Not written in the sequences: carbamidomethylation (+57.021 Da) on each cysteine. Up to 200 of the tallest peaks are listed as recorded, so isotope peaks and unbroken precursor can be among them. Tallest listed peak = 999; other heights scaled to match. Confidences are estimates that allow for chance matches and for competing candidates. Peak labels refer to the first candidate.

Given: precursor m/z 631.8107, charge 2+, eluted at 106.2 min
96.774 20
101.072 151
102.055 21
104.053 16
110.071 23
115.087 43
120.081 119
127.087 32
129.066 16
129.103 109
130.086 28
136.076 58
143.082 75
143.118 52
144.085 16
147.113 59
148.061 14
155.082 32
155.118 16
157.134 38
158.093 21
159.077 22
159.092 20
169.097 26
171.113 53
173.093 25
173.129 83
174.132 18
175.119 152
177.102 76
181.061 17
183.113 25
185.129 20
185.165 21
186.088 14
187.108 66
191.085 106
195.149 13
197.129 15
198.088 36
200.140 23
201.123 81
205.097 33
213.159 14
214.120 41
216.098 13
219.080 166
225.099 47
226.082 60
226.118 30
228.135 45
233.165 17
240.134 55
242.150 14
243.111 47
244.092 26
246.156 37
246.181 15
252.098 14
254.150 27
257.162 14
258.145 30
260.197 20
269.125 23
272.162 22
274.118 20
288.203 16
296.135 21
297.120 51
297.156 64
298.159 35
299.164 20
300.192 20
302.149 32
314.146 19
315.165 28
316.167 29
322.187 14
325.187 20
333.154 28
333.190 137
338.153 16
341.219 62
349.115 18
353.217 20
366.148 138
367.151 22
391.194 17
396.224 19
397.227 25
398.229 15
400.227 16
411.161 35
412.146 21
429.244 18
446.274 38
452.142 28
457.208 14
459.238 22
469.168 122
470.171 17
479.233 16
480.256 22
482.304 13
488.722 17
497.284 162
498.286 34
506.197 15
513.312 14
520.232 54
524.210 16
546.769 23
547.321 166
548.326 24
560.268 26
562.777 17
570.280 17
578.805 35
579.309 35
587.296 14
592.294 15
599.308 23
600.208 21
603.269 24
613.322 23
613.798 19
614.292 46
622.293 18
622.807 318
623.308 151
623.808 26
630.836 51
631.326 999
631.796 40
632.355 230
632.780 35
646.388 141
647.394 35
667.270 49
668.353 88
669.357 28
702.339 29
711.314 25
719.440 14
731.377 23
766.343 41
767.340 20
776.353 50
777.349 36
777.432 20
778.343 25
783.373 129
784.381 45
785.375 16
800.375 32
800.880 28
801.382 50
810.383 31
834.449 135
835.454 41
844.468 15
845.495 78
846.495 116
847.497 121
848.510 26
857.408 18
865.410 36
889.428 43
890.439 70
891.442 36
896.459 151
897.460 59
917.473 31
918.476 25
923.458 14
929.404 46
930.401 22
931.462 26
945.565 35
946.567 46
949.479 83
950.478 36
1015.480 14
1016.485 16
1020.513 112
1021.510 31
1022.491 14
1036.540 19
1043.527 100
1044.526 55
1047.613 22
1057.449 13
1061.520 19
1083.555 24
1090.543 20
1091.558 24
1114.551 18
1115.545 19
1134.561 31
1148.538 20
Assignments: 175.119 y1, 246.156 y2, 333.190 y3, 446.274 y4, 547.321 y5, 646.388 y6, 777.432 y7, 834.449 y8, 949.479 y9, 1020.513 y10, 1134.561 y11, 243.111 b2, 314.146 b3, 158.093 y1-NH3, 316.167 y3-NH3, 429.244 y4-NH3, 931.462 y9-H2O, 225.099 b2-H2O, 226.082 b2-NH3, 296.135 b3-H2O, 297.120 b3-NH3, 411.161 b4-H2O, 412.146 b4-NH3, 469.168 b5-NH3, 600.208 b6-NH3, 101.072 a1, 622.807 prec-H2O(2+), 244.092 ADG internal, 254.150 ISA-H2O internal, 272.162 ISA internal, 104.053 imm M, 470.171 b5-NH3 isotope, 548.326 y5 isotope, 623.308 prec-H2O(2+) isotope, 623.808 prec-H2O(2+) 2nd isotope, 647.394 y6 isotope, 835.454 y8 isotope, 950.478 y9 isotope, 1021.510 y10 isotope
Likeliest peptide: QNADGMVTISAR
How sure: 0.99
Also possible: none
Modified residues: none
Theoretical neutral mass: 1261.6085 Da
Explained intensity: 26%
Cleavages seen: 11 of 11
Specificity: one end was not made by the enzyme

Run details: The proteins had been digested by trypsin. Instrument: Q Exactive, HCD.